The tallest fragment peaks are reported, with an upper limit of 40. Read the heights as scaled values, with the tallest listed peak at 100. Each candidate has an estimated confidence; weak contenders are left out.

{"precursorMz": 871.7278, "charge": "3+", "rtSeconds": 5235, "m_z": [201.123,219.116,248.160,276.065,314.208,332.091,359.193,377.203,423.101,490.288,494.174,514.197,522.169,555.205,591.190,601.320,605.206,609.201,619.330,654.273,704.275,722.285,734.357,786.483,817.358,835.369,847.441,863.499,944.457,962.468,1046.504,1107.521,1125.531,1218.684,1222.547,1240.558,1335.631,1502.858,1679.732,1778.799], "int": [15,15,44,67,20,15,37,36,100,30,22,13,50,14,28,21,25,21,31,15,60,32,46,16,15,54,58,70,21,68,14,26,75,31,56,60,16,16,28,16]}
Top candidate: DC(+57.02)M(+15.99)VSLIVDN(-17.03)NLDYDLDEIETK
Confidence: unlikely, 35%
Could also be: DC(+57.02)M(+15.99)VSLIVDNN(-17.03)LDYDLDEIETK - unlikely, 35%
The site of the modification is ambiguous.
Ions assigned (top candidate): 201.123 = SL internal | 248.160 = y2 | 276.065 = b2 | 314.208 = SLI internal | 359.193 = y3-H2O | 377.203 = y3 | 423.101 = b3 | 490.288 = y4 | 494.174 = a4 | 522.169 = b4 | 591.190 = b5-H2O | 601.320 = y5-H2O | 609.201 = b5 | 619.330 = y5 | 704.275 = b6-H2O | 722.285 = b6 | 734.357 = y6 | 817.358 = b7-H2O | 835.369 = b7 | 847.441 = y7 | 944.457 = y8-H2O | 962.468 = y8 | 1046.504 = y18^2 | 1107.521 = y9-H2O | 1125.531 = y9 | 1222.547 = y10-H2O | 1240.558 = y10 | 1335.631 = y11-H2O | 1679.732 = y14 | 1778.799 = y15

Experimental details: This one is from Saccharomyces cerevisiae. Recorded for this sample: run type: fraction series; material: purified MCM2-7 double hexamer-Sld3/Sld7 protein complex; treatment: BS3 crosslinking; dose: 5 mM BS3; extract: tryptic peptides, size exclusion enriched crosslinked peptides; fraction: SEC fraction 8. Proteins were cut into peptides with trypsin. The mass spectrometer was Orbitrap Fusion Lumos.